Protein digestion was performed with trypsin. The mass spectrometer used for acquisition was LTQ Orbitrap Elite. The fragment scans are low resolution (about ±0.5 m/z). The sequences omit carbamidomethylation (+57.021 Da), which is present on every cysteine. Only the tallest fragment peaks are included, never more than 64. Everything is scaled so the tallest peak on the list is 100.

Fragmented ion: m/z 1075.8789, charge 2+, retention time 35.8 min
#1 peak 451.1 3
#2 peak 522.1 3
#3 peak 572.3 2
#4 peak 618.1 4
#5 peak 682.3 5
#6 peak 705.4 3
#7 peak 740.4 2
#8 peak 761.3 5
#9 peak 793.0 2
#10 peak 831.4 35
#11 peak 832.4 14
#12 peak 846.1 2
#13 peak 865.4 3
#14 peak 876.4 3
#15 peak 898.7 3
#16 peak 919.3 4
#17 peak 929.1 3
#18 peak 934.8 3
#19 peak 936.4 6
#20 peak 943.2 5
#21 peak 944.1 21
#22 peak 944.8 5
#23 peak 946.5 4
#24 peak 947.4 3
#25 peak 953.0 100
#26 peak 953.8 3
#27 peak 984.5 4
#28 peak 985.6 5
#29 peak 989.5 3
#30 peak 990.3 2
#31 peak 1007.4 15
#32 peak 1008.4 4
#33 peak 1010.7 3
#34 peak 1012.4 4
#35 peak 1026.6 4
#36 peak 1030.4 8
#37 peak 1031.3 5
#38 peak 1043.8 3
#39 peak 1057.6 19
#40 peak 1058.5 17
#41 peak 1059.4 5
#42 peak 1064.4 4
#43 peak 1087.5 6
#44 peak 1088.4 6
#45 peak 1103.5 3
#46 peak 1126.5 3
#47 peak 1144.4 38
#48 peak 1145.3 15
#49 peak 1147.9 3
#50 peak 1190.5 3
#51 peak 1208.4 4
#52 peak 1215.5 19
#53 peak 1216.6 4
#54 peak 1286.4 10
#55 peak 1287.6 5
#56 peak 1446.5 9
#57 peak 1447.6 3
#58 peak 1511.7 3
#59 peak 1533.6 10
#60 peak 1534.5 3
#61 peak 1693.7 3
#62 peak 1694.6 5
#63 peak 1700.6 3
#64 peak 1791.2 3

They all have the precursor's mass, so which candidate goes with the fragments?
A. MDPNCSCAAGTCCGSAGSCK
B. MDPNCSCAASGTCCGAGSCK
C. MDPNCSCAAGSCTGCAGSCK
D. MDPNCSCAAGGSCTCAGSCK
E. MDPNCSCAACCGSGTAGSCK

MDPNCSCAAGGSCTCAGSCK, labeled D.

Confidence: high
Explained peaks:
451.1 y4
522.1 y5
618.1 b5
682.3 y6
705.4 b6
865.4 b7
919.3 b8-17
936.4 b8
943.2 y8
944.1 y18-18^2
953.0 y18^2
989.5 b9-18
1007.4 b9
1008.4 b9 13C
1012.4 y9-18
1030.4 y9
1031.3 y9 13C
1064.4 b10
1087.5 y10
1103.5 b11-18
1126.5 y11-18
1144.4 y11
1145.3 y11 13C
1190.5 b12-18
1208.4 b12
1215.5 y12
1216.6 y12 13C
1286.4 y13
1287.6 y13 13C
1446.5 y14
1447.6 y14 13C
1533.6 y15
1534.5 y15 13C
1693.7 y16
1700.6 b16